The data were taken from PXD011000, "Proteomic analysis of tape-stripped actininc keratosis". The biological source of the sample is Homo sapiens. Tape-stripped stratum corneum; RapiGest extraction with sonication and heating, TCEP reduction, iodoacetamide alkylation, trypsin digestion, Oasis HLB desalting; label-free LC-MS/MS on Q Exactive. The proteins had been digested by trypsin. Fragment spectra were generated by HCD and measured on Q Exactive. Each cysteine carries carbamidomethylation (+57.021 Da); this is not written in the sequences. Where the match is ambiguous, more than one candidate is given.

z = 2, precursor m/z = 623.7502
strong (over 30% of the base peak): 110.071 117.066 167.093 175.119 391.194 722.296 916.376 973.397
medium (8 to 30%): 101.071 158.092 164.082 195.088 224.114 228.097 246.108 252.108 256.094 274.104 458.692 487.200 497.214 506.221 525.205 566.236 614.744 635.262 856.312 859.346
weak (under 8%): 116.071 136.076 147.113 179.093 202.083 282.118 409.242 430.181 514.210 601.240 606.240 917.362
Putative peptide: DSQGHSEDSER - 0.99
Modified residues: none | Mass error: +0.0 ppm | Share of listed intensity explained: 68% | Bonds covered: 8 of 10 | Source protein: Filaggrin (FLG, P20930) | Taxon: Homo sapiens | Neutral mass: 1245.486 Da
Identified fragments: [(101.071, "Q immonium"), (110.071, "H immonium"), (158.092, "y_1-NH3"), (167.093, "internal GH-CO"), (175.119, "y_1"), (195.088, "internal GH"), (282.118, "internal GHS"), (391.194, "y_3"), (430.181, "y_7++"), (458.692, "y_8++"), (506.221, "y_4"), (514.210, "y_9-NH3++"), (525.205, "b_5"), (566.236, "y_10++"), (614.744, "parent-H2O++"), (635.262, "y_5"), (722.296, "y_6"), (856.312, "b_8"), (859.346, "y_7"), (916.376, "y_8")]